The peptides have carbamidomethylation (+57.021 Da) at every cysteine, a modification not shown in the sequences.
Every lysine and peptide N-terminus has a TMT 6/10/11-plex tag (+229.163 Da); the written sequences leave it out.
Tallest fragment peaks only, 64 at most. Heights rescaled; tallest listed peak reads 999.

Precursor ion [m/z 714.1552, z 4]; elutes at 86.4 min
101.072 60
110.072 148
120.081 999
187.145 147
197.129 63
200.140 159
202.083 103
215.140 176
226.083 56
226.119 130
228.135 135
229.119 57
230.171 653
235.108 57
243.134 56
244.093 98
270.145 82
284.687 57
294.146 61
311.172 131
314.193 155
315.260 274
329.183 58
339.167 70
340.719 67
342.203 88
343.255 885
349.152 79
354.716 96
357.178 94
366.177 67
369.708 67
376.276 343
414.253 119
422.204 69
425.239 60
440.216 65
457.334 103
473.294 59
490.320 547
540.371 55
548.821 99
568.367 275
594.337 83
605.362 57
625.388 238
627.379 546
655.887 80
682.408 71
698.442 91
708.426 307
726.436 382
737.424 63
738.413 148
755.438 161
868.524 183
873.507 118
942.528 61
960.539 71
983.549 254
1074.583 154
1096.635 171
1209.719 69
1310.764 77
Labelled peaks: 376.276: y1+ +K | 490.320: y2+ +N | 627.379: y3+ +H | 314.193: y3++ | 755.438: y4+ +Q | 868.524: y5+ +L | 983.549: y6+ +D | 1096.635: y7+ +L | 548.821: y7++ | 1209.719: y8+ +L | 605.362: y8++ | 1310.764: y9+ +T | 655.887: y9++ | 343.255: b1+ +I | 568.367: b3+ +PQ | 625.388: b4+ +G | 726.436: b5+ +T | 873.507: b6+ +F | 960.539: b7+ +S | 1074.583: b8+ +N | 473.294: y2-NH3+ | 737.424: y4-H2O+ | 738.413: y4-NH3+ | 369.708: y4-NH3++ | 708.426: b5-H2O+ | 942.528: b7-H2O+ | 315.260: a1+ | 540.371: a3+ | 698.442: a5+ | 187.145: LT-CO internal | 197.129: LT-H2O internal | 200.140: NL-CO internal | 202.083: SN internal | 215.140: LT internal | 226.083: EN-H2O internal | 226.119: PQ internal | 228.135: NL internal | 229.119: LD internal | 235.108: FS internal | 243.134: LE internal | 244.093: EN internal | 311.172: NLT-H2O internal | 329.183: NLT internal | 339.167: NLE-H2O internal | 342.203: LLD internal | 349.152: FSN internal | 357.178: NLE internal | 101.072: imm(Q) | 110.072: imm(H) | 120.081: imm(F) | 230.171: intact tag
Best candidate: IPQGTFSNLENLTLLDLQHNK
Assignment confidence: 99%
Close rivals: none
Formula: C122[13C]8H211N31[15N]2O38
Calculated mass: 2852.5802 Da
Error: +4.0 ppm
Share of listed intensity explained: 91%
Precursor neutral mass: 2852.592 Da

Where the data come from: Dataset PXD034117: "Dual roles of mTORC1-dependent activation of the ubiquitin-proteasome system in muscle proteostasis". The material is from Mus musculus. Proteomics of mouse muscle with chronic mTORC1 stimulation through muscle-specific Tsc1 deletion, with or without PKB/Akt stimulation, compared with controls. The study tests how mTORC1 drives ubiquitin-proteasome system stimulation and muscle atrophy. Sample conditions: material: skeletal muscle. The proteins were cleaved with trypsin. Measurements were performed with Q Exactive HF as the instrument.